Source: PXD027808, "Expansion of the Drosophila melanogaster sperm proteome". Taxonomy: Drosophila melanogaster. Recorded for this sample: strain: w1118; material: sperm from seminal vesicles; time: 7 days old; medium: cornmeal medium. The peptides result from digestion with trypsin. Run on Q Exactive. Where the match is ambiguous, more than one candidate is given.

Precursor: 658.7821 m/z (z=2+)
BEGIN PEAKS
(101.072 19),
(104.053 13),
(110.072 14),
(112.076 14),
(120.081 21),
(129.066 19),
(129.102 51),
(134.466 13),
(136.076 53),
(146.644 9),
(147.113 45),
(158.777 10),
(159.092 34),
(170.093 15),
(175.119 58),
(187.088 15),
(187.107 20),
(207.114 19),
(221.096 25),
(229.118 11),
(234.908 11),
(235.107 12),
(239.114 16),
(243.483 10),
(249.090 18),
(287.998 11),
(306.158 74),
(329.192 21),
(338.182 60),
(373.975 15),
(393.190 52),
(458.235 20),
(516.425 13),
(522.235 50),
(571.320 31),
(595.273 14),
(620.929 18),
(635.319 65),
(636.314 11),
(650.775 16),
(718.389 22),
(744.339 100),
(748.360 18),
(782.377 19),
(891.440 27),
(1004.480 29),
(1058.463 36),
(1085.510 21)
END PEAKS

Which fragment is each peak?
104.053,immonium M
120.081,immonium F
175.119,y(1)
221.096,a(2)
249.090,b(2)
329.192,y(3)-CH4SO
393.190,y(3)
458.235,y(4)-CH4SO
522.235,y(4)
571.320,y(5)-CH4SO
635.319,y(5)
718.389,y(6)-CH4SO
782.377,y(6)
1004.480,y(9)-CH4SO

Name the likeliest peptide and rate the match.
#1 M[Oxidation]TDGNFLEAM[Oxidation]R	0.99

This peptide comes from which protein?
isocitrate dehydrogenase (NAD(+)) (CG3483-RA, B5RJP2), residues 252 to 262; number of other genes with the same peptide: 2.